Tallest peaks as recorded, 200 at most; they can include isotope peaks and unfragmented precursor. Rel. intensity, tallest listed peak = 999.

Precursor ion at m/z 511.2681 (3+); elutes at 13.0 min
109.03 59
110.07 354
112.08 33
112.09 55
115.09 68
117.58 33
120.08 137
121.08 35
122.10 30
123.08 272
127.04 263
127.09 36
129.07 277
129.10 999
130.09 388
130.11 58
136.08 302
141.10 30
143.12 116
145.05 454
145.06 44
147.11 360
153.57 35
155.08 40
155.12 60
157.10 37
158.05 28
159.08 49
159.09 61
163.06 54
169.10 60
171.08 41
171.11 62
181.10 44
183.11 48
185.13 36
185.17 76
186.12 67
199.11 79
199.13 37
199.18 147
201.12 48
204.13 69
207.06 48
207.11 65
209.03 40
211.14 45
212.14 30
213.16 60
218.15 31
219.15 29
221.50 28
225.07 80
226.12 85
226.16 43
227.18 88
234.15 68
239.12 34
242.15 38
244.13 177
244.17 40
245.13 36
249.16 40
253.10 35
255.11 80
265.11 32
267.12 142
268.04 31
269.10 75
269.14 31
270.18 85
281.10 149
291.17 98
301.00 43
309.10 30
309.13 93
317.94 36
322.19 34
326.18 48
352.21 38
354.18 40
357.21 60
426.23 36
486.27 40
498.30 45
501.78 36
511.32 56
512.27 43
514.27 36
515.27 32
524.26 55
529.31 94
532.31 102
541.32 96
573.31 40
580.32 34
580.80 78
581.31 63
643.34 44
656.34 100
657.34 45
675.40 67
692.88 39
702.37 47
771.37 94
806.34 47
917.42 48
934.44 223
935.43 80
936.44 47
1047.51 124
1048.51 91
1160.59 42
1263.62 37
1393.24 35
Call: GASGVLLYDDRTHK, 99%
Monoisotopic mass: 1530.7791 Da
Bonds covered: 8 of 13
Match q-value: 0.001
Organism: Nitrospira moscoviensis
Precursor neutral mass: 1530.782 Da
Residues whose order the peaks leave open: G1-A2, S3-V5, R11-H13
Marked peaks: [(110.07, "immonium H"), (112.09, "immonium R-NH3"), (129.07, "b2"), (129.10, "y1-H2O"), (130.09, "y1-NH3"), (130.11, "y1-H2O isotope"), (136.08, "immonium Y"), (147.11, "y1"), (244.13, "int(SGV)"), (245.13, "int(SGV) isotope"), (255.11, "b4-H2O"), (270.18, "int(GVL)"), (354.18, "b5-H2O"), (357.21, "int(SGVL)"), (515.27, "y8-H2O^2+"), (524.26, "y8^2+"), (541.32, "y4"), (580.80, "y9^2+"), (581.31, "y9^2+ isotope"), (656.34, "y5"), (657.34, "y5 isotope"), (702.37, "y12^2+"), (771.37, "y6"), (917.42, "y7-NH3"), (934.44, "y7"), (935.43, "y7 isotope"), (936.44, "y7 2nd isotope"), (1047.51, "y8"), (1048.51, "y8 isotope"), (1160.59, "y9")]

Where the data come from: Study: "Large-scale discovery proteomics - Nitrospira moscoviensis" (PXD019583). Sample from Nitrospira moscoviensis. Conditions of this sample: strain: M-1; genome: NZ_CP011801.1; material: cells; medium: NOB mineral salts medium with nitrite; setting: membrane bioreactor, steady state; extract: membrane protein fraction (DDM solubilised). The proteins were cleaved with trypsin. Measured on Q Exactive.